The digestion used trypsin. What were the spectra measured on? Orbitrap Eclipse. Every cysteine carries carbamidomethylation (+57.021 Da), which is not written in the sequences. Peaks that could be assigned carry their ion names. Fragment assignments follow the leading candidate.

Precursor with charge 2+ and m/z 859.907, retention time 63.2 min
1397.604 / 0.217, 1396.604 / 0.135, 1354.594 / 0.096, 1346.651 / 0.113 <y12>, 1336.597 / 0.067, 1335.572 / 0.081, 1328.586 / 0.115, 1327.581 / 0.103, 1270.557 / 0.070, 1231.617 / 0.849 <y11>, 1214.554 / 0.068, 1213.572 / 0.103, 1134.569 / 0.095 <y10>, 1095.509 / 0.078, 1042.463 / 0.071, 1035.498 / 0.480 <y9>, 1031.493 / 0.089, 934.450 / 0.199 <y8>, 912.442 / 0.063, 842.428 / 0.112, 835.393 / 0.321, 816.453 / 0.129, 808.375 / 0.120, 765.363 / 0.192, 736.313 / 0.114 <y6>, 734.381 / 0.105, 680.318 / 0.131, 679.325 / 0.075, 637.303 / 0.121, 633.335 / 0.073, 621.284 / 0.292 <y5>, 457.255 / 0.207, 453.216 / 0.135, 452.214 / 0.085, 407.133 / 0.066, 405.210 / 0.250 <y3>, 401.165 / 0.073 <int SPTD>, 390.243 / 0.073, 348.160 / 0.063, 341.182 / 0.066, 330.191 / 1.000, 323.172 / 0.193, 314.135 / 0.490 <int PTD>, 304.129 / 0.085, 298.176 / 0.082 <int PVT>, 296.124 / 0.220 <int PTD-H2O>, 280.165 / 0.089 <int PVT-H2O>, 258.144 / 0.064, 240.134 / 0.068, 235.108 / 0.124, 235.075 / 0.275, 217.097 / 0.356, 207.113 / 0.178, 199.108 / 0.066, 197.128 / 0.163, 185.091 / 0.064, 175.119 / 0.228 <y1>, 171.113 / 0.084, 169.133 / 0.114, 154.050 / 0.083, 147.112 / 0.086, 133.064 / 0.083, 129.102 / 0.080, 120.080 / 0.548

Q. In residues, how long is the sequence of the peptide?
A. Its length is 16 residues.

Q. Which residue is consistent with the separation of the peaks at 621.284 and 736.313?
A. gap=115.029; residue=aspartate (D); residue mass=115.027

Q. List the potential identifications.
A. SSPTDPVTVVDTDTER
ID confidence: near certain, 99%